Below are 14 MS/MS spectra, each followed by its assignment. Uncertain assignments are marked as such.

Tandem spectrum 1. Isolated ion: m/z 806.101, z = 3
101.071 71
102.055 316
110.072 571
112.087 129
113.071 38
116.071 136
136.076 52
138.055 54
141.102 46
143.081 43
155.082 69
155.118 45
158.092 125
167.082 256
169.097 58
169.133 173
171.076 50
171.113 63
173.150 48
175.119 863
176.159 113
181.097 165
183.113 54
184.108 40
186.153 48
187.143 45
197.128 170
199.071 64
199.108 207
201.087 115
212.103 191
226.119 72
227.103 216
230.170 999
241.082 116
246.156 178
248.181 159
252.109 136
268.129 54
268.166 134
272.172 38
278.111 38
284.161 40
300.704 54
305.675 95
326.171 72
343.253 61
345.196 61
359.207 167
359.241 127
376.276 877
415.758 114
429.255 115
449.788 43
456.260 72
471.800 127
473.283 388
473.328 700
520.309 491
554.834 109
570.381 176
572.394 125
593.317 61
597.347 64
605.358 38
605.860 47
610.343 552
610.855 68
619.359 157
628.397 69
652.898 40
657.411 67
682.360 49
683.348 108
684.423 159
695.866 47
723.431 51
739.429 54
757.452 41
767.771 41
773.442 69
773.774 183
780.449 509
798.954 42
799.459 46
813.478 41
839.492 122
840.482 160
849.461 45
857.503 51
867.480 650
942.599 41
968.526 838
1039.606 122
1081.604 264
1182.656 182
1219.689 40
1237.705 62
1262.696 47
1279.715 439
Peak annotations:
175.12,y1
246.16,y2
359.24,y3
473.28,y4
610.34,y5
305.68,y5^2
723.43,y6
780.45,y7
867.48,y8
968.53,y9
1081.60,y10
1182.66,y11
1279.72,y12
343.25,b1
628.40,b3
857.50,b5
429.26,b5^2
158.09,y1-NH3
456.26,y4-NH3
593.32,y5-NH3
849.46,y8-H2O
1262.70,y12-NH3
739.43,b4-NH3
839.49,b5-H2O
840.48,b5-NH3
1039.61,b7-H3PO4
520.31,b7-H3PO4^2
1237.71,b9-H3PO4
619.36,b9-H3PO4^2
773.44,prec-H3PO4^3
171.11,GL internal
181.10,PT-H2O internal
199.11,PT internal
252.11,HN internal
101.07,imm Q
102.06,imm E
110.07,imm H
112.09,imm R-NH3
230.17,cleaved tag
773.77,prec-H3PO4^3 isotope
Best candidate: (tmt)-LREQTLS(ph)PTITSGLHNIAR
Estimated confidence: confident, 99%
Other contenders: none close
PTMs: a TMT 6/10/11-plex tag on the N-terminus and phosphorylation on S7
Molecular formula: C98[13C]4H176N30[15N]O34P
From protein: Protein transport protein Sec31A (SEC31A, O94979)
Residues the ladder does not order: R2-E3, Q4-T5, L6-S7

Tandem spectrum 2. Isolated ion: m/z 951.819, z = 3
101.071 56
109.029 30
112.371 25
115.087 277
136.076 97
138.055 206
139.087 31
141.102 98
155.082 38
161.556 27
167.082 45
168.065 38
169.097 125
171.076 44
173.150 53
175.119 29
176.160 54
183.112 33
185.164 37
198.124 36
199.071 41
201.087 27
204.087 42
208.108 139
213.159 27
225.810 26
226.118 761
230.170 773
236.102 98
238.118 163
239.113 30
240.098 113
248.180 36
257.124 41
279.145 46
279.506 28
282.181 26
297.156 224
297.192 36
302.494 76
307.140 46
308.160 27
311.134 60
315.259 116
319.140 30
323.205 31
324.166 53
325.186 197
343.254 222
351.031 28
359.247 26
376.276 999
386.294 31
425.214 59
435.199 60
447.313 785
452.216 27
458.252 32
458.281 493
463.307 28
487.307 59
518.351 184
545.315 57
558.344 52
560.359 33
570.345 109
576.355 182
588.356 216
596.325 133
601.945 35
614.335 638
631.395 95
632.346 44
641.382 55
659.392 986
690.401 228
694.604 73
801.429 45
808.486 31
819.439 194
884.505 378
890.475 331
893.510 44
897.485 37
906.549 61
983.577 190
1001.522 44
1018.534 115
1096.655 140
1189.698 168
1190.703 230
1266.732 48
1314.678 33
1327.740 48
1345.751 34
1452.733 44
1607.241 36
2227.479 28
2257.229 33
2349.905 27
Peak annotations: none
Best candidate: no confident match

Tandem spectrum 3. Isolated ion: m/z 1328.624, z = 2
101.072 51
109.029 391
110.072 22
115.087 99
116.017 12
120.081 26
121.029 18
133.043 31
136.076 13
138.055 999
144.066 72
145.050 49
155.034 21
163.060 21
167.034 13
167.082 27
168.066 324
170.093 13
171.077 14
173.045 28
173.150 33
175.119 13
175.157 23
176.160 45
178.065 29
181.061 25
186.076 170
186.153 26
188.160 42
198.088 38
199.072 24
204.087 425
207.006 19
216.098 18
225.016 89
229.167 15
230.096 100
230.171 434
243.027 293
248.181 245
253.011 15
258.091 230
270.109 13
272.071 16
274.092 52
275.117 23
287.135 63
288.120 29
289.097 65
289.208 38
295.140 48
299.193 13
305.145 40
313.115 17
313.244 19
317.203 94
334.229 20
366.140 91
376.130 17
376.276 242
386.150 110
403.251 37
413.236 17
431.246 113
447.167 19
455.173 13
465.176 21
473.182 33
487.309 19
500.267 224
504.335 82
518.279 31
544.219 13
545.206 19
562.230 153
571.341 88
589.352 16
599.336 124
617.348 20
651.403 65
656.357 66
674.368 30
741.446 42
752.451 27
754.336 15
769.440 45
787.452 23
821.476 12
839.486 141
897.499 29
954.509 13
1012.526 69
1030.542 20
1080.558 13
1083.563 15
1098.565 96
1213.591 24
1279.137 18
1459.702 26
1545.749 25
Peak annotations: none
Best candidate: no confident match

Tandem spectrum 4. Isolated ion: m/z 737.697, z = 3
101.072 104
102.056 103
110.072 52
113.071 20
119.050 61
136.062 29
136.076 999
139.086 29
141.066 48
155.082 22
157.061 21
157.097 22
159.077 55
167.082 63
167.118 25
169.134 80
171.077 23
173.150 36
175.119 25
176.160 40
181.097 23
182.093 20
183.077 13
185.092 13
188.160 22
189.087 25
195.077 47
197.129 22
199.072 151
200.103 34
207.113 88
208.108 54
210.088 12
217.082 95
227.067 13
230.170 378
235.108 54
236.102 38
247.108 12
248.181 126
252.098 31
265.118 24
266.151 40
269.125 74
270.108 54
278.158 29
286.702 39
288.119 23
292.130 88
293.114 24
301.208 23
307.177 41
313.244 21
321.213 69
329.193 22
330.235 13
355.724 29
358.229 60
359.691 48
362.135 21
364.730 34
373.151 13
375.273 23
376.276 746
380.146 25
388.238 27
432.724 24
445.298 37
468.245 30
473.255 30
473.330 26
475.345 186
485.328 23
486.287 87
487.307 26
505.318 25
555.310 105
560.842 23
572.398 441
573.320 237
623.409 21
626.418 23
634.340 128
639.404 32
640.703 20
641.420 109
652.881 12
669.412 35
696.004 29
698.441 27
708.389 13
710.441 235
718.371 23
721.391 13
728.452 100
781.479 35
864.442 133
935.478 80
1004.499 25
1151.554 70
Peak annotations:
376.28,y1
475.35,y2
572.40,y3
286.70,y3^2
358.23,b1
486.29,b2
573.32,b3
864.44,b5
935.48,b6
1151.55,b8
641.42,y4-H3PO4
721.39,y4-H2O
321.21,y4-H3PO4^2
728.45,y5-H3PO4
364.73,y5-H3PO4^2
555.31,b3-H2O
718.37,b4-H2O
1004.50,b7-H2O
330.24,a1
141.07,AS-H2O internal
159.08,AS internal
169.13,PV-CO internal
189.09,SE-CO internal
197.13,PV internal
199.07,SE-H2O internal
200.10,QA internal
207.11,YA-CO internal
217.08,SE internal
235.11,YA internal
265.12,EY-CO internal
270.11,ASE-H2O internal
288.12,ASE internal
292.13,YQ internal
293.11,EY internal
362.14,SEY-H2O internal
380.15,SEY internal
101.07,imm Q
102.06,imm E
136.08,imm Y
230.17,cleaved tag
Best candidate: (tmt)-QQSYQASEYASS(ph)PVK(tmt)
Estimated confidence: confident, 98%
Other contenders: none close
PTMs: a TMT 6/10/11-plex tag on the N-terminus, phosphorylation on S12 and a TMT 6/10/11-plex tag on K15
Molecular formula: C88[13C]8H150N21[15N]2O34P
From protein: Intermembrane lipid transfer protein VPS13B (VPS13B, Q7Z7G8)
Residues the ladder does not order: Y4-Q5, S7-E8, Y9-S12

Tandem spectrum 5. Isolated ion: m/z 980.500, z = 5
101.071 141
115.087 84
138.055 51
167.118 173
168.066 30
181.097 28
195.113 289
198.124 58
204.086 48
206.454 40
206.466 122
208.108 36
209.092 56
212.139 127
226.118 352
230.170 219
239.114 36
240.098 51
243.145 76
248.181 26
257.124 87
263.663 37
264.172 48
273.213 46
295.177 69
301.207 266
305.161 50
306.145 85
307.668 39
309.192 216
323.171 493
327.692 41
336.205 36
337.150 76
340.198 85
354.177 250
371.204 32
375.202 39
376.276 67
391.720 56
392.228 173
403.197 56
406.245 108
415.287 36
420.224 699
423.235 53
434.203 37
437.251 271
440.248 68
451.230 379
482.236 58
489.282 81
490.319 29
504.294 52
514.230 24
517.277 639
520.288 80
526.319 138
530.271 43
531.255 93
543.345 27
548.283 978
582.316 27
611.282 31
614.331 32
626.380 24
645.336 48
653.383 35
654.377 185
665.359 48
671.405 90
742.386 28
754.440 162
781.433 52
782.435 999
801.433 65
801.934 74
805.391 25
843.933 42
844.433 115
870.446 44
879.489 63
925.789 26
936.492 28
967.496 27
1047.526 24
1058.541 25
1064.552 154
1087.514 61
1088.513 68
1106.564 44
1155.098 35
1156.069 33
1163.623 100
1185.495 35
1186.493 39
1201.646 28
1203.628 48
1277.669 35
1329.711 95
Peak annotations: none
Best candidate: unknown

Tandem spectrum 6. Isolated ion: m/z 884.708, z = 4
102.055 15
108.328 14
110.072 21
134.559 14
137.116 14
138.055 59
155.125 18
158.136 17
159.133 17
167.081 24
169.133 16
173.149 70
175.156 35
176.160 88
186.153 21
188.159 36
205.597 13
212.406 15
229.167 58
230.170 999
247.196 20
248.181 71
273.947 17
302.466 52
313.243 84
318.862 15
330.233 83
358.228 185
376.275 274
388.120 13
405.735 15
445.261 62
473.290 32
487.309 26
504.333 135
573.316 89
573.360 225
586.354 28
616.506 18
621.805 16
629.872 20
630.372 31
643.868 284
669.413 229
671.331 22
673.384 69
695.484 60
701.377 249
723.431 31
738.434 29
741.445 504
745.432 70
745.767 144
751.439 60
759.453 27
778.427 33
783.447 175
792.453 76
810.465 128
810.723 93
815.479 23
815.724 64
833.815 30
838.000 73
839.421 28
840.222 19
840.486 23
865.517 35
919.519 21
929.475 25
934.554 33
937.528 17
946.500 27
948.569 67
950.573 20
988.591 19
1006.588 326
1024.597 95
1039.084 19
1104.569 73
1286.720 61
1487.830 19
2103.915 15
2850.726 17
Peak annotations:
376.28,y1
504.33,y2
671.33,y3
839.42,y5
358.23,b1
445.26,b2
573.32,b3
701.38,b4
929.48,b6
1286.72,b7
643.87,b7^2
487.31,y2-NH3
573.36,y3-H3PO4
741.45,y5-H3PO4
1104.57,y8-H3PO4
783.45,b10-H3PO4^2
330.23,a1
673.38,a4
473.29,K(tmt)D internal
586.35,PMK(tmt) internal
669.41,PVK(tmt)D internal
230.17,cleaved tag
Best candidate: (tmt)-QSQQPMK(tmt)PIS(ph)PVK(tmt)DPVS(ph)PAS(ph)QK(tmt) via the M+2 peak
Estimated confidence: confident, 99%
Other contenders: none close
PTMs: a TMT 6/10/11-plex tag on the N-terminus, a TMT 6/10/11-plex tag on K7, phosphorylation on S10, a TMT 6/10/11-plex tag on K13, phosphorylation on S17, phosphorylation on S20 and a TMT 6/10/11-plex tag on K22
Molecular formula: C135[13C]16H256N33[15N]4O50P3S
From protein: TP53-binding protein 1 (TP53BP1, Q12888)
Residues the ladder does not order: P5-M6, P8-S17, P18-A19

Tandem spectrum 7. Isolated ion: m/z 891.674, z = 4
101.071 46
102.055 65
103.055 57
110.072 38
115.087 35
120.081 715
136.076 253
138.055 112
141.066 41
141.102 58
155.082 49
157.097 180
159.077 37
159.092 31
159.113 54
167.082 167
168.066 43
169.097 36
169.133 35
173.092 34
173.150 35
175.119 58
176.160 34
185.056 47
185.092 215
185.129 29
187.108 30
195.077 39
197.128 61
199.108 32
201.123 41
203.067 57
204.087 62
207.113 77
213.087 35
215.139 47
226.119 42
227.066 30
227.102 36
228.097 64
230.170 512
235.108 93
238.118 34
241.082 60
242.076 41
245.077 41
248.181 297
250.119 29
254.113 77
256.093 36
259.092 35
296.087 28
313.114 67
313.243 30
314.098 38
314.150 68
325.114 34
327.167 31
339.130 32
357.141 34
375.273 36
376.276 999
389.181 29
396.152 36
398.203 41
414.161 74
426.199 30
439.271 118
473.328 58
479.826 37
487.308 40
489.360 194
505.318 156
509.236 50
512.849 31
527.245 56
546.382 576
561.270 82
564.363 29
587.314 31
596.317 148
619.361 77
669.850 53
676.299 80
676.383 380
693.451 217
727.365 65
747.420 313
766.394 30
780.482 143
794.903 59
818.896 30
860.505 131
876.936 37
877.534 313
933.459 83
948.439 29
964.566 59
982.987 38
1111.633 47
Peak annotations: none
Best candidate: unidentified

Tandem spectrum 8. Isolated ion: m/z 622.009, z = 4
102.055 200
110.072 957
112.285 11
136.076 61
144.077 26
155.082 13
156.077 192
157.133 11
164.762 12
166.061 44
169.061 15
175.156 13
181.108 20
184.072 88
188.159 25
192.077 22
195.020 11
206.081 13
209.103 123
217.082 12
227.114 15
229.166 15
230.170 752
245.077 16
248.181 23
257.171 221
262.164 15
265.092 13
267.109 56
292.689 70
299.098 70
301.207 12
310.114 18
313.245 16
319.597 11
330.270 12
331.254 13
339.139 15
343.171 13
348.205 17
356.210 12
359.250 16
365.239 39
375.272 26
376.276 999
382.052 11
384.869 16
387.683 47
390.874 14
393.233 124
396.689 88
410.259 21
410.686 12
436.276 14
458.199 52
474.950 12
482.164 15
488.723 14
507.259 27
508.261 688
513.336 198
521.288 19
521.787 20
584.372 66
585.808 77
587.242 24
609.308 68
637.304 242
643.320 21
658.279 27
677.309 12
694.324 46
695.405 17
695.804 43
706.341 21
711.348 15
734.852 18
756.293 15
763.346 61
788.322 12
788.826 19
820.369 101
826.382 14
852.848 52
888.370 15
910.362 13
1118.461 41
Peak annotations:
376.28,y1
513.34,y2
257.17,y2^2
584.37,y3
292.69,y3^2
521.29,y7^2
585.81,y8^2
390.87,y8^3
643.32,y9^2
393.23,b1
508.26,b2
637.30,b3
694.32,b4
359.25,y1-NH3
695.41,y4-H2O
348.21,y4-H2O^2
706.34,y11-H3PO4^2
734.85,y12-H3PO4^2
763.35,b5-H3PO4
820.37,b6-H3PO4
365.24,a1
609.31,a3
181.11,AH-CO internal
209.10,AH internal
217.08,DE-CO internal
245.08,DE internal
343.17,EGR internal
458.20,DEGR internal
102.06,imm E
110.07,imm H
136.08,imm Y
230.17,cleaved tag
521.79,y7^2 isotope
Best candidate: (tmt)-YDEGS(ph)GGS(ph)GDEGRDEAHK(tmt) via the M+1 peak
Estimated confidence: confident, 99%
Other contenders: none close
PTMs: a TMT 6/10/11-plex tag on the N-terminus, phosphorylation on S5, phosphorylation on S8 and a TMT 6/10/11-plex tag on K18
Molecular formula: C89[13C]8H150N26[15N]2O44P2
From protein: ATP-dependent DNA helicase Q5 (RECQL5, O94762)
Residues the ladder does not order: S5-G9, G12-E15

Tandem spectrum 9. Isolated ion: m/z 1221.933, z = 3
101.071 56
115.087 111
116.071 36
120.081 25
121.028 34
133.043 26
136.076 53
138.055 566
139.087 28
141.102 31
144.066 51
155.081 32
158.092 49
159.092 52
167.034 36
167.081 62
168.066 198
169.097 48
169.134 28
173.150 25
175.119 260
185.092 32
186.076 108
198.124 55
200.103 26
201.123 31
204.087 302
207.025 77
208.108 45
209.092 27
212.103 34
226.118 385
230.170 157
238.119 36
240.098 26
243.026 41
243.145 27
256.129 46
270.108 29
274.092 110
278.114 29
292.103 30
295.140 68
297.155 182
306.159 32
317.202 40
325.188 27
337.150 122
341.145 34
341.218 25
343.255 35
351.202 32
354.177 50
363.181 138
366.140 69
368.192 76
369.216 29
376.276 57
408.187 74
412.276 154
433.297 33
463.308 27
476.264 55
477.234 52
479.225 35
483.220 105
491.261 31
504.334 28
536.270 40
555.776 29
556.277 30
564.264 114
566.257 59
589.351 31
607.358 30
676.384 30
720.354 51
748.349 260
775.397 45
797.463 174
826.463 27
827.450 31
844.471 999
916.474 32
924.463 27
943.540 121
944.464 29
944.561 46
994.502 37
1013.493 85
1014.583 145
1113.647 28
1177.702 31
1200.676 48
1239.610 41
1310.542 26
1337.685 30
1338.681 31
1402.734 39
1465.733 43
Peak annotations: none
Best candidate: not identified

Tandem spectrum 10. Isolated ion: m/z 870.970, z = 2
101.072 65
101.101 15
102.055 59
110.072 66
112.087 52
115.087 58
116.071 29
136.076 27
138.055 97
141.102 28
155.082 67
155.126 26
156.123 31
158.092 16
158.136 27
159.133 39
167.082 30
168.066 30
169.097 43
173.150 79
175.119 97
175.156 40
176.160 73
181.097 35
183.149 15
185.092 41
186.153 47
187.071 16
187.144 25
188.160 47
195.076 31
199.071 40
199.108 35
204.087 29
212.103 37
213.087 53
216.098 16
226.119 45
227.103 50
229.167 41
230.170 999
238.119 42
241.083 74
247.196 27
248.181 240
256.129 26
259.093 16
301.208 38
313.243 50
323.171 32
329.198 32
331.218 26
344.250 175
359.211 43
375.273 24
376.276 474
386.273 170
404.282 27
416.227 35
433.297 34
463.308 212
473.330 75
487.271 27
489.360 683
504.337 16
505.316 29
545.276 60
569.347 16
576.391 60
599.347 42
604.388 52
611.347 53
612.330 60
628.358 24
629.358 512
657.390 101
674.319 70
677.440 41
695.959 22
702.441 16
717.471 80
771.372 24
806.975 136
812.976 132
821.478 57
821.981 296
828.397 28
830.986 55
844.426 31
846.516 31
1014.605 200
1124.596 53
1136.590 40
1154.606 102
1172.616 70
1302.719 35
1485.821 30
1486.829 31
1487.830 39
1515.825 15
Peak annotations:
376.28,y1
489.36,y2
604.39,y3
717.47,y4
846.52,y5
1014.61,y7
386.27,b1
629.36,b4-H3PO4
1154.61,b9-H3PO4
821.98,prec-H3PO4^2
102.06,imm E
112.09,imm R-NH3
230.17,cleaved tag
Best candidate: (tmt)-RSSS(ph)PAELDLK(tmt)
Estimated confidence: probable, 85%
Other contenders: (tmt)-RSS(ph)SPAELDLK(tmt) - unlikely, 10%
These differ only in where the modification sits.
PTMs: a TMT 6/10/11-plex tag on the N-terminus, phosphorylation on S4 and a TMT 6/10/11-plex tag on K11
Molecular formula: C66[13C]8H128N17[15N]2O26P
From protein: Ral GTPase-activating protein subunit alpha-2 (RALGAPA2, Q2PPJ7)
Residues the ladder does not order: S2-S4, P5-A6

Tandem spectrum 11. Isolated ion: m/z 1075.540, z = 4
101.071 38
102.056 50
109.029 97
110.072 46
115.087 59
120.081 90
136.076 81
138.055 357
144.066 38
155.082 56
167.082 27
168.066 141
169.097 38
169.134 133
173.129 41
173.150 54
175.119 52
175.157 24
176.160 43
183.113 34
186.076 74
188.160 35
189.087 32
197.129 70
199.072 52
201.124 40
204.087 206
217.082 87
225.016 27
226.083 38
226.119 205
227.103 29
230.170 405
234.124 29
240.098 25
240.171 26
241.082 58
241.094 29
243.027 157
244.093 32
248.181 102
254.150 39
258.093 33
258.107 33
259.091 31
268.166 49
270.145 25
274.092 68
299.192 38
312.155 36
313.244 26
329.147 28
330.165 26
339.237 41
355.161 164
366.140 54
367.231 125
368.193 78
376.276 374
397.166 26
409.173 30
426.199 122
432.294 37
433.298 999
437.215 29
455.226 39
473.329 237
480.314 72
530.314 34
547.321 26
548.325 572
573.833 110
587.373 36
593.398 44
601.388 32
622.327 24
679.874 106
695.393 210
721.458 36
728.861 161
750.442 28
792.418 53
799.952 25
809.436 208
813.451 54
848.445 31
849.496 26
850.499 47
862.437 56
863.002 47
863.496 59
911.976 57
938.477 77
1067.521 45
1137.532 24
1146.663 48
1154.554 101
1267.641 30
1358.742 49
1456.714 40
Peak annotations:
376.28,y1
433.30,y2
548.33,y3
695.39,y4
809.44,y5
938.48,y6
1067.52,y7
1154.55,y8
1267.64,y9
367.23,b1
480.31,b2
593.40,b3
721.46,b4
850.50,b5
1456.71,b10
728.86,b10^2
862.44,b13^2
911.98,b14^2
530.31,y3-H2O
1137.53,y8-NH3
1146.66,b8-H3PO4
573.83,b8-H3PO4^2
1358.74,b10-H3PO4
679.87,b10-H3PO4^2
813.45,b13-H3PO4^2
339.24,a1
155.08,PG internal
169.10,AP internal
169.13,VP-CO internal
173.13,SL-CO internal
183.11,SL-H2O internal
189.09,SE-CO internal
197.13,VP internal
199.07,SE-H2O internal
201.12,SL internal
217.08,SE internal
226.08,EN-H2O internal
226.12,PQ internal
240.10,QE-H2O internal
241.08,EE-H2O internal
244.09,EN internal
254.15,PVG internal
258.11,QE internal
259.09,EE internal
268.17,PGI internal
312.16,LSE-H2O internal
329.15,QEA internal
330.17,LSE internal
355.16,PQE internal
368.19,PVGN internal
426.20,PQEA internal
455.23,PVGNS internal
622.33,PQEAPV internal
101.07,imm Q
102.06,imm E
110.07,imm H
120.08,imm F
230.17,cleaved tag
Best candidate: (tmt)-HLLQEARS(ph)PDPGIVPQEAPVGNSLSELSEENFDGK(tmt) via the M+1 peak
Estimated confidence: probable, 95%
Other contenders: none close
PTMs: a TMT 6/10/11-plex tag on the N-terminus, phosphorylation on S8 and a TMT 6/10/11-plex tag on K35
Molecular formula: C178[13C]8H296N47[15N]2O65P
From protein: Protein transport protein Sec16A (SEC16A, O15027)
Residues the ladder does not order: A6-D10, P11-I13, P15-E26

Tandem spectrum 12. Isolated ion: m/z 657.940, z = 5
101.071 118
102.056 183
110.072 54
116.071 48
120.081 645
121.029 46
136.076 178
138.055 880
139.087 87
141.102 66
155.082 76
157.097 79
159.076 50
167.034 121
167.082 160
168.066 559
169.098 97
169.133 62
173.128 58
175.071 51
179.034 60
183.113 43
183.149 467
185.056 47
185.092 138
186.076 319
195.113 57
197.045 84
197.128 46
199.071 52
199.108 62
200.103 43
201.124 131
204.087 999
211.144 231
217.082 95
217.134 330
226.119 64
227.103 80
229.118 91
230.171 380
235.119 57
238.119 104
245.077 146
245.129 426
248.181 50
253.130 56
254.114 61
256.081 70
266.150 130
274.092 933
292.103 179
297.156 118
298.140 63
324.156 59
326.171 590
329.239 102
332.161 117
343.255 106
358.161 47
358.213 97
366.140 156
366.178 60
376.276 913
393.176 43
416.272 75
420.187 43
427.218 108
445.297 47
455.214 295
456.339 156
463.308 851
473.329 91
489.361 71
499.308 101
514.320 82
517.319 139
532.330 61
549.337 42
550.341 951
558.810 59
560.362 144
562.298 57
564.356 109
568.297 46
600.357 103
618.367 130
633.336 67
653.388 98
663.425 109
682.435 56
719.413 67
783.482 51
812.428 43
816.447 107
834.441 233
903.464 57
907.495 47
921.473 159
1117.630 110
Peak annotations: none
Best candidate: no confident match

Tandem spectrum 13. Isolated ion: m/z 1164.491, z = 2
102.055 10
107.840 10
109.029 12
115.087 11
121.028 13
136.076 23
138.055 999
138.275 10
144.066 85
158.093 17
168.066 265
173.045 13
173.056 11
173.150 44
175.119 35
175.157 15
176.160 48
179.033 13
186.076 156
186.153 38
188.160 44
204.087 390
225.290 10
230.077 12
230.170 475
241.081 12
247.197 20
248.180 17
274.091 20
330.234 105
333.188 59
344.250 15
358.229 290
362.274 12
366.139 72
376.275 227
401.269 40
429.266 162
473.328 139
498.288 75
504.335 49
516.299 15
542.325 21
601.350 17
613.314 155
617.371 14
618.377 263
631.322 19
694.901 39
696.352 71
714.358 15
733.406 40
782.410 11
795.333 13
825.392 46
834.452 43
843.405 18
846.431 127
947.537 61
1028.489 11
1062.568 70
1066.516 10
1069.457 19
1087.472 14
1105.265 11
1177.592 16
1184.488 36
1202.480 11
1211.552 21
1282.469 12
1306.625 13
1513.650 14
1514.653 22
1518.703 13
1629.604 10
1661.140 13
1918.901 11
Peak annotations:
376.28,y1
504.34,y2
618.38,y3
733.41,y4
834.45,y5
947.54,y6
1062.57,y7
1177.59,y8
1306.63,y9
358.23,b1
429.27,b2
601.35,y3-NH3
1518.70,y11-H3PO4
498.29,b3-H3PO4
613.31,b4-H3PO4
1282.47,b9-H3PO4
330.23,a1
401.27,a2
102.06,imm E
230.17,cleaved tag
Best candidate: (tmt)-QAS(ph)DT(ph)EEDDITDNQK(tmt) via the M+1 peak
Estimated confidence: confident, 99%
Other contenders: none close
PTMs: a TMT 6/10/11-plex tag on the N-terminus, phosphorylation on S3, phosphorylation on T5 and a TMT 6/10/11-plex tag on K15
Molecular formula: C82[13C]8H147N21[15N]2O44P2
From protein: Ubinuclein-2 (UBN2, Q6ZU65)
Residues the ladder does not order: S3-E6

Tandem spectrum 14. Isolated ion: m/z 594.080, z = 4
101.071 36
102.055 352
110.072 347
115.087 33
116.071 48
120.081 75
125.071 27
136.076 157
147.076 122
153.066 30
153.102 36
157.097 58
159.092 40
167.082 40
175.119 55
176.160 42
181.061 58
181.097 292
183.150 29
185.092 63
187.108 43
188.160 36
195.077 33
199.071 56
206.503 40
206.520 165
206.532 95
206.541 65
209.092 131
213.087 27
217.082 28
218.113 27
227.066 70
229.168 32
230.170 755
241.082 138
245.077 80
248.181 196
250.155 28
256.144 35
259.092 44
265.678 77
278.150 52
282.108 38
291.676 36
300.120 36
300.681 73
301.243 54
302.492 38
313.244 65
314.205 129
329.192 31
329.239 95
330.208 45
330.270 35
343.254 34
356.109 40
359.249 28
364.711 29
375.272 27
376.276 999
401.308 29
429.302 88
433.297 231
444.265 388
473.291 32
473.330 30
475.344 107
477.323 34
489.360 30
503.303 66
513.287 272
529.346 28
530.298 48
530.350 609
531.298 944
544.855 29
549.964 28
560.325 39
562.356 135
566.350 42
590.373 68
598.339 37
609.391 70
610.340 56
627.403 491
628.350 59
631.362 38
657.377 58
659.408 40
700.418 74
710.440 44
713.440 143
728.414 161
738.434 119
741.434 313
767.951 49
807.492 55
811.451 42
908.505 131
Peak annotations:
376.28,y1
433.30,y2
530.35,y3
265.68,y3^2
627.40,y4
314.21,y4^2
329.24,b1
444.27,b2
531.30,b3
628.35,b4
741.43,b5
359.25,y1-NH3
609.39,y4-H2O
710.44,y5-H3PO4
807.49,y6-H3PO4
767.95,y11-H3PO4^2
513.29,b3-H2O
610.34,b4-H2O
301.24,a1
503.30,a3
713.44,a5
157.10,SP-CO internal
167.08,SP-H2O internal
185.09,SP internal
282.11,DSP-H2O internal
300.12,DSP internal
401.31,K(tmt)A-CO internal
429.30,K(tmt)A internal
473.29,DK(tmt) internal
560.33,SDK(tmt) internal
631.36,SDK(tmt)A internal
657.38,PSDK(tmt) internal
728.41,PSDK(tmt)A internal
230.17,cleaved tag
Best candidate: (tmt)-VDSPLPSDK(tmt)APT(ph)PPGK(tmt)
Estimated confidence: probable, 90%
Other contenders: (tmt)-VDSPLPS(ph)DK(tmt)APTPPGK(tmt) - unlikely, 5%
These differ only in where the modification sits.
PTMs: a TMT 6/10/11-plex tag on the N-terminus, a TMT 6/10/11-plex tag on K9, phosphorylation on T12 and a TMT 6/10/11-plex tag on K16
Molecular formula: C95[13C]12H177N21[15N]3O33P
From protein: Transmembrane protein 115 (TMEM115, Q12893)
Residues the ladder does not order: P6-T12

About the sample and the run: The sample was prepared from Homo sapiens. Instrument: Q Exactive.